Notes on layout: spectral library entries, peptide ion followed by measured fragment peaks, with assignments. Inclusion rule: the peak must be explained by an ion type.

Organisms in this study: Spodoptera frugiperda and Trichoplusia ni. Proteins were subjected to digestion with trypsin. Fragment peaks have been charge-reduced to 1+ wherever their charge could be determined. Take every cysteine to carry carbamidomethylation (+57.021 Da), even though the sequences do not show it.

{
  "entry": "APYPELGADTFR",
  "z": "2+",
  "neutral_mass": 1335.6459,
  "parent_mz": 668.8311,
  "peaks": {"120.081": [166, "imm. F"], "136.076": [516, "imm. Y"], "141.102": [388, "a2"], "169.097": [559, "b2"], "175.119": [384, "y1"], "304.162": [68, "a3"], "423.235": [222, "y3"], "666.320": [256, "y6"], "779.404": [348, "y7"], "908.448": [183, "y8"], "1005.501": [999, "y9"], "1168.566": [170, "y10"]}
}
Estimated confidence: near certain, 99%